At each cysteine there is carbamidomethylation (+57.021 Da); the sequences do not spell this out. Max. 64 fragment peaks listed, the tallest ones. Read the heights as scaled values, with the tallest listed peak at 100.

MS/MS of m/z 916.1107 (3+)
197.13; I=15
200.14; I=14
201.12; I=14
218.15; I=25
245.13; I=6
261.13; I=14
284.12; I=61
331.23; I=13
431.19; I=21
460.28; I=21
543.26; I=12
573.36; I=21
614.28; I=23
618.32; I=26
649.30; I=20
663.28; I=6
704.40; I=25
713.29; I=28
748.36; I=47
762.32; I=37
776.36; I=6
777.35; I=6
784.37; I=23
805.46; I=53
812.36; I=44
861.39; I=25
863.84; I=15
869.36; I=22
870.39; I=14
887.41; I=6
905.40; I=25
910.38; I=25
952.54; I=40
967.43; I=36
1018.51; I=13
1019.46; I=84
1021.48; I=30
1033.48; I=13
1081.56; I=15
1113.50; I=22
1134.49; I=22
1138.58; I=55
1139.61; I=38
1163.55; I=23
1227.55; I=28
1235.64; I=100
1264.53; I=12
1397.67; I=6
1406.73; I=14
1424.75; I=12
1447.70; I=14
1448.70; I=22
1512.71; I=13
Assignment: LM[Oxidation]EGEHVGPFNLGNPGEFTMLELAK (very strong)
Molecular formula: C122H188N30O38S2; Calculated mass: 2745.3142 Da; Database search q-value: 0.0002; Precursor neutral mass: 2745.310 Da
Fragment matches:
ion	m/z
y2 +AK	218.15
y3 +L	331.23
y4 +E	460.28
y5 +L	573.36
y6 +M	704.40
y7 +T	805.46
y8 +F	952.54
y9 +E	1081.56
y10 +G	1138.58
y11 +P	1235.64
y11^2	618.32
b2 +LM[Oxidation]	261.13
b6	713.29
b7 +V	812.36
b10 +GPF	1113.50
b11 +N	1227.55
b11^2	614.28
b13 +LG	1397.67
y2-18	200.14
y2-17	201.12
b2-64	197.13
b6-64	649.30
b7-64	748.36
b11-64	1163.55
b14-64	1447.70
a7	784.37
int. PF	245.13
int. PGE	284.12
int. PGEF	431.19
int. PGEFTM	663.28
b14-64 13C	1448.70

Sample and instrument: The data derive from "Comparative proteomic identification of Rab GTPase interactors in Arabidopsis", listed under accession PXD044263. Origin (species): Arabidopsis thaliana. Proteins were cut into peptides with trypsin. MS used: Q Exactive.